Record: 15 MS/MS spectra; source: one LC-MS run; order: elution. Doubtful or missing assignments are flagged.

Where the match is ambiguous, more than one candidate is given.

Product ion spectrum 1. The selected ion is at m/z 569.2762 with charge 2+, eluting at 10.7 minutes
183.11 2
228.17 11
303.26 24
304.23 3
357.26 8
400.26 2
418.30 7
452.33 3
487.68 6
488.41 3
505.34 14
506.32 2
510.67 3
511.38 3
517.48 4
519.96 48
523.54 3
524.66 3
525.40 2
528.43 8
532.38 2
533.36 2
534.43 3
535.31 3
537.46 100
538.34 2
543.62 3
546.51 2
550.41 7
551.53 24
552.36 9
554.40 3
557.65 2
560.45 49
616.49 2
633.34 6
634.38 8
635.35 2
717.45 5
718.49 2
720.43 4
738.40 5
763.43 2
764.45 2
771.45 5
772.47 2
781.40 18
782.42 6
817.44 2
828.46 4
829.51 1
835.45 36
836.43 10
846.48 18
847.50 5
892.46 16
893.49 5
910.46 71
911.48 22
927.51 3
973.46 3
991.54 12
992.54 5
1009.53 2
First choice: VKEM[+15.9949]ESN[+0.9840]GVK (near certain, 99%)
Ion assignments: 228.17 is b2 | 303.26 is y3 | 357.26 is b3 | 400.26 is y4-H2O | 418.30 is y4 | 505.34 is y5 | 506.32 is y5 M+1 | 519.96 is y9^2+ | 560.45 is precursor-H2O^2+ | 633.34 is b5 | 634.38 is y6 | 635.35 is y6 M+1 | 720.43 is b6 | 763.43 is y7-H2O | 781.40 is y7 | 782.42 is y7 M+1 | 817.44 is b7-H2O | 835.45 is b7 | 836.43 is b7 M+1 | 892.46 is b8 | 910.46 is y8 | 911.48 is y8 M+1 | 973.46 is b9-H2O | 991.54 is b9 | 992.54 is b9 M+1

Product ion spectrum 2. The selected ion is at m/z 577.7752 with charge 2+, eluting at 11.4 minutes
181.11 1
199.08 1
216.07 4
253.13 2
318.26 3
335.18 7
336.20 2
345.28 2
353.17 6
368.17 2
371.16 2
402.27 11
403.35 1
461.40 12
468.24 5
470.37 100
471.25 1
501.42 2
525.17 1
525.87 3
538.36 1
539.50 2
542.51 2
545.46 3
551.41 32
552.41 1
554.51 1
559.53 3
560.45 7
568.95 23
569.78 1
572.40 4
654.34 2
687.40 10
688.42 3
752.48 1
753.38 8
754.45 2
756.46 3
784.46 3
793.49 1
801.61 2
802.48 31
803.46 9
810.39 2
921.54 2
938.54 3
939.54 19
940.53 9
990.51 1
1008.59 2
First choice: SQHN[+0.9840]DAVGPTK (near certain, 99%)
Ion assignments: 216.07 is b2 | 335.18 is b3-H2O | 345.28 is y3 | 353.17 is b3 | 402.27 is y4 | 403.35 is y4 M+1 | 461.40 is y9-H2O^2+ | 468.24 is b4 | 470.37 is y9^2+ | 501.42 is y5 | 568.95 is precursor-H2O^2+ | 572.40 is y6 | 654.34 is b6 | 687.40 is y7 | 688.42 is y7 M+1 | 753.38 is b7 | 754.45 is b7 M+1 | 784.46 is y8-H2O | 802.48 is y8 | 803.46 is y8 M+1 | 810.39 is b8 | 939.54 is y9 | 940.53 is y9 M+1

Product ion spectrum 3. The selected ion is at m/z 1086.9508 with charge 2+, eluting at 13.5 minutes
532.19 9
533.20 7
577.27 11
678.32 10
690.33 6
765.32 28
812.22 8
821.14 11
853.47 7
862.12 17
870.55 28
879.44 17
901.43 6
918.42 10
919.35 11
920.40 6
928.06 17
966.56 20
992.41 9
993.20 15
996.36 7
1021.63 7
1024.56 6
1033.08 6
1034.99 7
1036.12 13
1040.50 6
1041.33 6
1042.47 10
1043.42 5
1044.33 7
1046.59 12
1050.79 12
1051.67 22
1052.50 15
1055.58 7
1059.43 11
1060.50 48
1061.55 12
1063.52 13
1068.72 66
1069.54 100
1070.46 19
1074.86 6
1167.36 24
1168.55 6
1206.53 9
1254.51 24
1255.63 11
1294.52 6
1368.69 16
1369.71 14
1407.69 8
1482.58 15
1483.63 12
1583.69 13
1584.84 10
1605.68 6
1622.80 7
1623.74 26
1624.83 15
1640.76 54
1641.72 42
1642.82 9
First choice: TSEDVGTNNSSNSNSTNNSDK selected as M+1 (near certain, 99%)
Ion assignments: 532.19 is b5 | 577.27 is y5 | 678.32 is y6 | 690.33 is b7 | 765.32 is y7 | 821.14 is y16^2+ | 870.55 is y17^2+ | 879.44 is y8 | 901.43 is b9-NH3 | 918.42 is b9 | 928.06 is y18^2+ | 966.56 is y9 | 992.41 is y19^2+ | 1036.12 is y20^2+ | 1063.52 is y10-NH3 | 1206.53 is b12 | 1254.51 is y12 | 1255.63 is y12 M+1 | 1368.69 is y13 | 1369.71 is y13 M+1 | 1407.69 is b14 | 1482.58 is y14 | 1483.63 is y14 M+1 | 1583.69 is y15 | 1584.84 is y15 M+1 | 1622.80 is y16-H2O | 1623.74 is y16-NH3 | 1624.83 is y16-NH3 M+1 | 1640.76 is y16 | 1641.72 is y16 M+1

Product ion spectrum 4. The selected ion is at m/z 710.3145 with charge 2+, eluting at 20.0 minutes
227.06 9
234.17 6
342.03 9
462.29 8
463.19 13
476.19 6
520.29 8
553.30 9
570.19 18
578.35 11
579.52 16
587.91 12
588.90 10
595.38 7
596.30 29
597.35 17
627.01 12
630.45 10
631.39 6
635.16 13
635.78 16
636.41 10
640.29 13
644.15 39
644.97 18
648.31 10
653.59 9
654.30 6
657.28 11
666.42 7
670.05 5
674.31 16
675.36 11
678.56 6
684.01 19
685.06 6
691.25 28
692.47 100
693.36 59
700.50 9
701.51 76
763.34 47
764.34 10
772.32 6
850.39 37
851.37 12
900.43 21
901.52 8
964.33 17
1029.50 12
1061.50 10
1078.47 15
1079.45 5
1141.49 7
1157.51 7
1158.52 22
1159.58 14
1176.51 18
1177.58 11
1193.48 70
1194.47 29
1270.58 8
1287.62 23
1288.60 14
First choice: LIDNNSN[+0.9840]KEEEN (near certain, 99%)
Ion assignments: 227.06 is b2 | 520.29 is y4 | 553.30 is b5-NH3 | 570.19 is b5 | 640.29 is b6-NH3 | 648.31 is y5 | 657.28 is b6 | 701.51 is precursor-H2O^2+ | 763.34 is y6 | 764.34 is y6 M+1 | 772.32 is b7 | 850.39 is y7 | 851.37 is y7 M+1 | 900.43 is b8 | 901.52 is b8 M+1 | 964.33 is y8 | 1029.50 is b9 | 1078.47 is y9 | 1079.45 is y9 M+1 | 1141.49 is b10-NH3 | 1158.52 is b10 | 1159.58 is b10 M+1 | 1193.48 is y10 | 1194.47 is y10 M+1 | 1270.58 is b11-NH3 | 1287.62 is b11

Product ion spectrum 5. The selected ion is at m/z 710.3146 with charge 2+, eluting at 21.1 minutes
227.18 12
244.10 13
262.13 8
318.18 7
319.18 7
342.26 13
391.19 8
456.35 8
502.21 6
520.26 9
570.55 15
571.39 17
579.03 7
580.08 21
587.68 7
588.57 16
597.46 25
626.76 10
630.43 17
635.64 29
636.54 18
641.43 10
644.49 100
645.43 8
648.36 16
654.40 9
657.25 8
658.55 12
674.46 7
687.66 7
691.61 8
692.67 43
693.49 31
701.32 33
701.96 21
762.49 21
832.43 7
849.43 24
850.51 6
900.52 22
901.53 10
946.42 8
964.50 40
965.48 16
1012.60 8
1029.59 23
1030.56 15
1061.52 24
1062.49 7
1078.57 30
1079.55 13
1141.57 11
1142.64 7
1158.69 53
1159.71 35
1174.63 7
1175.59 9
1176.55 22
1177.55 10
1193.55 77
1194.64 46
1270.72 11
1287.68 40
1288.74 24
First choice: LIDNN[+0.9840]SNKEEEN (very likely, 95%)
Ion assignments: 227.18 is b2 | 244.10 is y2-H2O | 262.13 is y2 | 342.26 is b3 | 391.19 is y3 | 456.35 is b4 | 502.21 is y4-H2O | 520.26 is y4 | 571.39 is b5 | 580.08 is b10^2+ | 597.46 is y10^2+ | 630.43 is a6 or y5-H2O | 641.43 is b6-NH3 | 644.49 is b11^2+ | 648.36 is y5 | 658.55 is b6 | 701.32 is precursor-H2O^2+ | 762.49 is y6 | 832.43 is y7-NH3 | 849.43 is y7 | 850.51 is y7 M+1 | 900.52 is b8 | 901.53 is b8 M+1 | 946.42 is y8-H2O | 964.50 is y8 | 965.48 is y8 M+1 | 1012.60 is b9-NH3 | 1029.59 is b9 | 1030.56 is b9 M+1 | 1061.52 is y9-NH3 | 1062.49 is y9-NH3 M+1 | 1078.57 is y9 | 1079.55 is y9 M+1 | 1141.57 is b10-NH3 | 1142.64 is b10-NH3 M+1 | 1158.69 is b10 | 1159.71 is b10 M+1 | 1175.59 is y10-H2O | 1176.55 is y10-NH3 | 1177.55 is y10-NH3 M+1 | 1193.55 is y10 | 1194.64 is y10 M+1 | 1270.72 is b11-NH3 | 1287.68 is b11 | 1288.74 is b11 M+1

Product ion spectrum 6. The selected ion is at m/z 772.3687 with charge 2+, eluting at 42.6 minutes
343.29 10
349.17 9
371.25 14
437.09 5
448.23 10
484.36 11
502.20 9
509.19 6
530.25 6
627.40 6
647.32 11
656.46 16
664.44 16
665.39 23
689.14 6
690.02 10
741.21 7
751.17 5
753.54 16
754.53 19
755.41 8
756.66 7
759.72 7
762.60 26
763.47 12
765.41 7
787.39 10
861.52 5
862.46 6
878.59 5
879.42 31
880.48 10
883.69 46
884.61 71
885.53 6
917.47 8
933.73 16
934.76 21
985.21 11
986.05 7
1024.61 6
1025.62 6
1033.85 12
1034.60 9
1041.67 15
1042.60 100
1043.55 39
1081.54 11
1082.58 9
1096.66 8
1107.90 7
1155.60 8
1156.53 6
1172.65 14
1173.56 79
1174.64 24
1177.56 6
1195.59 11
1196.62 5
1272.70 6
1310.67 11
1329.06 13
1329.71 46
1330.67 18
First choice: TIGVMYNTSEVN[+0.9840]SK (near certain, 98%)
Ion assignments: 343.29 is a4 | 349.17 is y3 | 371.25 is b4 | 448.23 is y4 | 484.36 is b5-H2O | 502.20 is b5 | 647.32 is y6-NH3 or b6-H2O | 656.46 is y12-H2O^2+ | 664.44 is y6 | 665.39 is b6 | 765.41 is y7 | 861.52 is y8-H2O | 879.42 is y8 | 880.48 is b8 | 1024.61 is y9-H2O | 1042.60 is y9 | 1043.55 is y9 M+1 | 1096.66 is b10 | 1155.60 is y10-H2O | 1173.56 is y10 | 1174.64 is y10 M+1 | 1177.56 is b11-H2O | 1195.59 is b11 | 1196.62 is b11 M+1 | 1272.70 is y11 | 1310.67 is b12 | 1329.71 is y12 | 1330.67 is y12 M+1

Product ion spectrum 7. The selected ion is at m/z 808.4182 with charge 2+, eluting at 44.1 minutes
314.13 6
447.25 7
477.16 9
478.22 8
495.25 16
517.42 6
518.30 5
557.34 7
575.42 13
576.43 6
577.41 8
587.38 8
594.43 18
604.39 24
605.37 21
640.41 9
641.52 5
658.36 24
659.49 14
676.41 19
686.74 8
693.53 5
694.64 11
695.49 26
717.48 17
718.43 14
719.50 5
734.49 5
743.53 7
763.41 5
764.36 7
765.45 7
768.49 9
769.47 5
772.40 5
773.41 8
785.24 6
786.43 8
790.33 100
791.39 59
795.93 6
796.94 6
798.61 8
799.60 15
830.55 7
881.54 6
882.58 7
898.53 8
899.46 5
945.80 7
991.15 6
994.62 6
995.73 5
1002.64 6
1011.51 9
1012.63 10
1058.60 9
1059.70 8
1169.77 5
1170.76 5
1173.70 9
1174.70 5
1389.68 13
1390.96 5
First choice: IISENGGN[+0.9840]ILSANQGK (likely, 80%) or IISEN[+0.9840]GGNILSANQGK (long shot, 5%) or IISENGGNILSAN[+0.9840]QGK (long shot, 5%)
Same sequence; the site is what is uncertain.
Ion assignments (best match): 517.42 is y5 | 557.34 is b5 | 587.38 is y6-NH3 or y12^2+ | 604.39 is y6 | 695.49 is y14^2+ | 717.48 is y7 | 768.49 is b8-H2O | 786.43 is b8 | 799.60 is precursor-H2O^2+ | 830.55 is y8 | 881.54 is b9-H2O | 882.58 is b9-NH3 | 994.62 is b10-H2O | 1002.64 is y10 | 1012.63 is b10 | 1170.76 is b12 | 1173.70 is y12 | 1174.70 is y12 M+1 | 1389.68 is y14

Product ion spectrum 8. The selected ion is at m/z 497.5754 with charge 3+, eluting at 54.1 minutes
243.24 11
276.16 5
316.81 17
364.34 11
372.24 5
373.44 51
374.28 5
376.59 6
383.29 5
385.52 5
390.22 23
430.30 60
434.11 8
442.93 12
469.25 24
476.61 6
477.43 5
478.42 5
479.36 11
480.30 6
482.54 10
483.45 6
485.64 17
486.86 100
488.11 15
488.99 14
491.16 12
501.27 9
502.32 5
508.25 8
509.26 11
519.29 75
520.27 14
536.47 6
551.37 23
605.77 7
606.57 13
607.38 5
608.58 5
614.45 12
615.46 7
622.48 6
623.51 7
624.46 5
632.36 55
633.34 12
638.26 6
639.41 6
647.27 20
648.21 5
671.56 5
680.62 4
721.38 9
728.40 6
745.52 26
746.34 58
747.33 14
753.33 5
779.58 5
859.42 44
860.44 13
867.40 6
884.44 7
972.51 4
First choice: MEN[+0.9840]GDVVLLENTR (very likely, 90%)
Ion assignments: 276.16 is y2 | 316.81 is y5^2+ | 364.34 is y6-H2O^2+ | 372.24 is y3-H2O | 373.44 is y6^2+ | 390.22 is y3 | 430.30 is b8^2+ | 486.86 is b9^2+ | 501.27 is y4-H2O | 519.29 is y4 | 520.27 is y4 M+1 | 551.37 is b10^2+ | 614.45 is y5-H2O | 632.36 is y5 | 633.34 is y5 M+1 | 647.27 is b6 | 648.21 is b6 M+1 | 680.62 is y12^2+ | 745.52 is y6 | 746.34 is b7 | 747.33 is b7 M+1 | 859.42 is b8 | 860.44 is b8 M+1 | 972.51 is b9

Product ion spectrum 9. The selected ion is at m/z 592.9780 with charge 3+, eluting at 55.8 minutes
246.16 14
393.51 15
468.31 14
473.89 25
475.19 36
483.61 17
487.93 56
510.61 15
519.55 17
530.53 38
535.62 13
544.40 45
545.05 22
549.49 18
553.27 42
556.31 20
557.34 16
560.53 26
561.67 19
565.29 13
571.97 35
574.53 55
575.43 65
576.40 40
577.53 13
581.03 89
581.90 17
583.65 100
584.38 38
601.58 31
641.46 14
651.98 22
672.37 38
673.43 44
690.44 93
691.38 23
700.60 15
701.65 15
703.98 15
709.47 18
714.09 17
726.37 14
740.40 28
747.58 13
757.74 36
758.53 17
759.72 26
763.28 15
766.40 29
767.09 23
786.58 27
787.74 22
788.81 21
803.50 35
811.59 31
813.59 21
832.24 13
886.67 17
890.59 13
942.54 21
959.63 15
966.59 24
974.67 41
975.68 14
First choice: IKGN[+0.9840]GGLVAYLNTNDAR (very likely, 90%)
Ion assignments: 246.16 is y2 | 475.19 is y4 | 487.93 is b10^2+ | 519.55 is y9^2+ | 544.40 is b11^2+ | 576.40 is y5 | 577.53 is y5 M+1 | 601.58 is b12^2+ | 641.46 is b7 | 651.98 is b13^2+ | 690.44 is y6 | 691.38 is y6 M+1 | 766.40 is b15^2+ | 803.50 is y7 | 811.59 is b9 | 966.59 is y8 | 974.67 is b10 | 975.68 is b10 M+1

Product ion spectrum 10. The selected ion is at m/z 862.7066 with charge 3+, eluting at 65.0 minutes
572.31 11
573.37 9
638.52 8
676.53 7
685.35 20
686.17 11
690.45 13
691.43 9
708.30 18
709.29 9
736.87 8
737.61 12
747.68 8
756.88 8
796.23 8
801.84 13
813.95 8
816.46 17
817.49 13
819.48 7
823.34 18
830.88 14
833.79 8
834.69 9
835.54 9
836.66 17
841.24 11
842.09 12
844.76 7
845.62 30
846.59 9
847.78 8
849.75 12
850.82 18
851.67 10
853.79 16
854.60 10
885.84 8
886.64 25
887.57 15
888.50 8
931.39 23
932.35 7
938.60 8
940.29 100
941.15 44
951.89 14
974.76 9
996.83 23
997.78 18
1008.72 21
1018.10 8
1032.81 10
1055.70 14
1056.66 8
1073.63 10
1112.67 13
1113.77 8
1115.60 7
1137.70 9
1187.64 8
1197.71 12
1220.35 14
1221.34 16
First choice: SEGSYAIYNEN[+0.9840]GLDGQAMLDYM[+15.9949]K (likely, 65%) or SEGSYAIYN[+0.9840]ENGLDGQAMLDYM[+15.9949]K (long shot, 10%) or something unlisted (long shot, 25%)
Same sequence; the site is what is uncertain.
Ion assignments (best match): 572.31 is y4 | 685.35 is y5 | 686.17 is y5 M+1 | 690.45 is b7-H2O | 708.30 is b7 | 709.29 is b7 M+1 | 736.87 is y13^2+ | 816.46 is y6 | 885.84 is b17^2+ | 940.29 is y16^2+ | 996.83 is y17^2+ | 1187.64 is y10

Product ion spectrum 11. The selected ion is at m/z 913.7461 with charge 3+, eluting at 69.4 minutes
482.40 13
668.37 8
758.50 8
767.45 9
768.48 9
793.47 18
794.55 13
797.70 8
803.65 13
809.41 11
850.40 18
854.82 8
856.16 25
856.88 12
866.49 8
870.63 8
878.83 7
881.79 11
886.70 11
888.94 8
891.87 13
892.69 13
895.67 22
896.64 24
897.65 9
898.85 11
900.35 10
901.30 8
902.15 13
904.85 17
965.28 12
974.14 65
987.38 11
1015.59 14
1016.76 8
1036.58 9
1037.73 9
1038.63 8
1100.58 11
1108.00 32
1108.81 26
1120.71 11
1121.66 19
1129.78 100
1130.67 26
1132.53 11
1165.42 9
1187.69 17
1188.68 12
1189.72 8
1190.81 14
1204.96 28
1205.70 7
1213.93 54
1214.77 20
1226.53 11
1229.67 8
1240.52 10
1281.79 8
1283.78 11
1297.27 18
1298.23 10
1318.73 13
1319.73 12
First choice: VDVPAPDVNTN[+0.9840]GQIMSWM[+15.9949]VDEYNK (toss-up, 60%) or VDVPAPDVNTNGQ[+0.9840]IMSWM[+15.9949]VDEYNK (long shot, 15%) or something unlisted (long shot, 25%)
Same sequence; the site is what is uncertain.
Ion assignments (best match): 482.40 is b5 | 668.37 is y5 | 767.45 is y6 | 793.47 is b8 | 866.49 is y14^2+ | 974.14 is y16^2+ | 987.38 is b18^2+ | 1036.58 is b19^2+ | 1100.58 is y8 | 1129.78 is y19^2+ | 1165.42 is y20^2+ | 1187.69 is y9 | 1188.68 is y9 M+1 | 1213.93 is y21^2+ | 1240.52 is b22^2+ | 1297.27 is b23^2+ | 1318.73 is y10 | 1319.73 is y10 M+1

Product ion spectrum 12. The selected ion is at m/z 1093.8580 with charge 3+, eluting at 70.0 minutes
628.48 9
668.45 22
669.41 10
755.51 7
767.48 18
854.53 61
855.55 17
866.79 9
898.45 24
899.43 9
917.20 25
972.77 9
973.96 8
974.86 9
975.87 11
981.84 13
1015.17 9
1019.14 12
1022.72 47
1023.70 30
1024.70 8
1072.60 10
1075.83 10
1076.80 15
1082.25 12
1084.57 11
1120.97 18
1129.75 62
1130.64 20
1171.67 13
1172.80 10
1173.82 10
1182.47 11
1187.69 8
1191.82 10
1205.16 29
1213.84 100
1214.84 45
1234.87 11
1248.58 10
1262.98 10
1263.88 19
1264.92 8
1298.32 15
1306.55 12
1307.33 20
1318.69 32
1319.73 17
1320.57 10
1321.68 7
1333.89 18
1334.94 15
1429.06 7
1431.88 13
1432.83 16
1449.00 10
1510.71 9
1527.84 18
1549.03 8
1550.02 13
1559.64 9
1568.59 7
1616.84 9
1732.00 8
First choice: LIGEKVDVPAPDVNTN[+0.9840]GQIM[+15.9949]SWMVDEYNK (very likely, 90%) or LIGEKVDVPAPDVN[+0.9840]TNGQIM[+15.9949]SWMVDEYNK (long shot, 10%)
Same sequence; the site is what is uncertain.
Ion assignments (best match): 668.45 is y5 | 669.41 is y5 M+1 | 755.51 is b7 | 767.48 is y6 | 854.53 is b8 | 855.55 is b8 M+1 | 866.79 is y14^2+ | 898.45 is y7 | 899.43 is y7 M+1 | 917.20 is y15^2+ | 972.77 is b19-H2O^2+ | 981.84 is b19^2+ | 1022.72 is b10 | 1084.57 is y8 | 1129.75 is y19^2+ | 1171.67 is y9 | 1172.80 is y9 M+1 | 1191.82 is b22^2+ | 1213.84 is y21^2+ | 1234.87 is b12 | 1318.69 is y10 | 1319.73 is y10 M+1 | 1333.89 is b13 | 1334.94 is b13 M+1 | 1429.06 is b26^2+ | 1431.88 is y11 | 1549.03 is b15 | 1616.84 is y13 | 1732.00 is y14

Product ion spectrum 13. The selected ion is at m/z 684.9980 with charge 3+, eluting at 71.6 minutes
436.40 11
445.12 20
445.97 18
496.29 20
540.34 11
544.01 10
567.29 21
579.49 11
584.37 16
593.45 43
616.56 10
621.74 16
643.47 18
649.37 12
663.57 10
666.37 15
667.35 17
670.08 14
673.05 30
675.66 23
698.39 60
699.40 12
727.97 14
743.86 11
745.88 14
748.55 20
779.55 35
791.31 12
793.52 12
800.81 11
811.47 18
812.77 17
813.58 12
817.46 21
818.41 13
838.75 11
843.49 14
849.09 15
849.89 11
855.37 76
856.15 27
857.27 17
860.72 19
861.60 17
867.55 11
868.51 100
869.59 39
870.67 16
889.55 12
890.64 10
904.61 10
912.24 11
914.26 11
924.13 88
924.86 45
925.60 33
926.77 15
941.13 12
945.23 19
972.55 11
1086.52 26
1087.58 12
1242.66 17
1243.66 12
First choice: EALDEN[+0.9840]GLENVGIMAYSVK (very likely, 95%)
Ion assignments: 496.29 is y4 | 544.01 is b10^2+ | 567.29 is y5 | 593.45 is b11^2+ | 621.74 is b12^2+ | 698.39 is y6 | 699.40 is y6 M+1 | 743.86 is b14^2+ | 748.55 is y14^2+ | 779.55 is b15^2+ | 811.47 is y7 | 843.49 is b8 | 868.51 is y8 | 869.59 is y8 M+1 | 904.61 is b17^2+ | 1086.52 is b10 | 1087.58 is b10 M+1 | 1242.66 is b12 | 1243.66 is b12 M+1

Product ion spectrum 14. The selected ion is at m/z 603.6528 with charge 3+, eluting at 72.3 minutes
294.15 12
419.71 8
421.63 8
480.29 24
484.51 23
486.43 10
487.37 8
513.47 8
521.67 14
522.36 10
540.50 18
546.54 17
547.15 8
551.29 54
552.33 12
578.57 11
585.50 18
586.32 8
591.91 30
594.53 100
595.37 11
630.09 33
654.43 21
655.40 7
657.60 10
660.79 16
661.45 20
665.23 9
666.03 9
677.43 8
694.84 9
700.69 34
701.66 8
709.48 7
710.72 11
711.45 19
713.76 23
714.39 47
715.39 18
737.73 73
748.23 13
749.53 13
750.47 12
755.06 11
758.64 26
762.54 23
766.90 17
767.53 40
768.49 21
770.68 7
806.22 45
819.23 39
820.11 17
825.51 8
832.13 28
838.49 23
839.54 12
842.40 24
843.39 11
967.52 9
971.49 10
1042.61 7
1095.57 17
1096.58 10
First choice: VVINDLLAEQYAN[+0.9840]AFK (very likely, 95%)
Ion assignments: 294.15 is y2 | 419.71 is b8^2+ | 480.29 is y4 | 484.51 is b9^2+ | 486.43 is y8^2+ | 551.29 is y5 | 552.33 is y5 M+1 | 578.57 is y10^2+ | 630.09 is b11^2+ | 654.43 is b6 | 655.40 is b6 M+1 | 714.39 is y6 | 715.39 is y6 M+1 | 758.64 is b14^2+ | 767.53 is b7 | 768.49 is b7 M+1 | 806.22 is y14^2+ | 832.13 is b15^2+ | 838.49 is b8 | 839.54 is b8 M+1 | 842.40 is y7 | 843.39 is y7 M+1 | 967.52 is b9 | 971.49 is y8 | 1042.61 is y9 | 1095.57 is b10 | 1096.58 is b10 M+1

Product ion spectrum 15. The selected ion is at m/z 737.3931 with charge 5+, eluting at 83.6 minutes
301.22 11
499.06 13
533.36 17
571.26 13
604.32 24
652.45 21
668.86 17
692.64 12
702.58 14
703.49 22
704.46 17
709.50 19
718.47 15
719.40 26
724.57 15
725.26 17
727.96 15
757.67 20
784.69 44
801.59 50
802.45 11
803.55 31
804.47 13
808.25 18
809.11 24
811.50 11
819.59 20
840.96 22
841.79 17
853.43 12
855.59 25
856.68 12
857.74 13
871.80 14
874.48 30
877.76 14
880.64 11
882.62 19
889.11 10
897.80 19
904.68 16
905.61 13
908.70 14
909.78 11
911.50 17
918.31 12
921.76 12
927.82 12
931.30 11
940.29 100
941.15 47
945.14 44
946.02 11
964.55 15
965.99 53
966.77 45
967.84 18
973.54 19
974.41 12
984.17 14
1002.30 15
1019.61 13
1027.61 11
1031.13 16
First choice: VLLTGILADSKDILDILEDNNISVVADDLAQETR selected as M+1 (long shot, 25%) or VLLTGILADSKDILDILEDNN[+0.9840]ISVVADDLAQETR (long shot, 5%) or VLLTGILADSKDILDILEDN[+0.9840]NISVVADDLAQETR (long shot, 5%) or something unlisted (likely, 65%)
Ion assignments (best match): 533.36 is y4 | 604.32 is y5 | 784.69 is b15^2+ | 840.96 is b16^2+ | 897.80 is b17^2+ | 945.14 is y17^2+ | 1019.61 is b19^2+

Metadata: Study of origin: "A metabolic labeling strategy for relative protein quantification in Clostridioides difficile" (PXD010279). Biological source: Clostridioides difficile 630. The study establishes 15N metabolic labeling for relative protein quantification in Clostridioides difficile 630Δerm. Cytosolic proteomes of cells grown in complex medium (BHI) and two minimal media (CDMM, CDCM), harvested in late exponential and early stationary phase in biological triplicates, were spiked with a 15N-labelled heavy standard and compared with label-free quantification (NSAF, LFQ). Sample conditions: strain: 630Δerm; material: cells; extract: cytosolic protein fraction; medium: brain heart infusion (BHI) complex medium; time: late exponential phase; internal standard: 15N-labelled cells grown on 15N-CDCM. The proteins had been digested by trypsin. Acquisition: CID on LTQ Orbitrap Velos. Fragment tolerance: 0.5 m/z.